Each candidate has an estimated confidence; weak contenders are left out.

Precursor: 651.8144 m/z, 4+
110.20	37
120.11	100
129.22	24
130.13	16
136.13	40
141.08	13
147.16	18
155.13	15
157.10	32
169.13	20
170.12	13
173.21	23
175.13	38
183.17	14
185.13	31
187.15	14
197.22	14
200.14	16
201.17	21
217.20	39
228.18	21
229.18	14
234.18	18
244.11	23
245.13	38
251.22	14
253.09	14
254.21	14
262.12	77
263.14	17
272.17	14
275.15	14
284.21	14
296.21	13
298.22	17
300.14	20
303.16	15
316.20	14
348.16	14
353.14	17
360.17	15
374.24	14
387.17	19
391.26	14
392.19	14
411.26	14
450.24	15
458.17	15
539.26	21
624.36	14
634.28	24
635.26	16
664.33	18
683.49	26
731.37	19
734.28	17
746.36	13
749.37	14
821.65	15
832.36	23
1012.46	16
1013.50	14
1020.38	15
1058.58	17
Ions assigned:
175.13,y1
303.16,y2
450.24,y3
1012.46,y8
683.49,y11++
821.65,y13++
262.12,b2
746.36,b13++
157.10,y1-H2O
244.11,b2-H2O
245.13,b2-NH3
832.36,b8-H2O
234.18,a2
664.33,y5 or b6
110.20,Imm-H
120.11,Imm-F
136.13,Imm-Y
Likeliest peptide: FNMPSSDAIYLHDTPNHTLFQR
Match confidence: fairly high
Mods: none
Theoretical neutral mass: 2603.2227 Da
Order taken from the database: F1-N2, M3-I9, Y10-L11, H12-D13, P15-L19

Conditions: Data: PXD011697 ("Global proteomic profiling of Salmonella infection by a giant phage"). In terms of species, the sample is from Salmonella phage SPN3US. Experimental condition: material: cells; medium: M9CA medium with glucose. Proteins were cut into peptides with trypsin. Data were collected on Orbitrap Fusion Lumos. Fragment masses are of low resolution, good to about 0.5 m/z.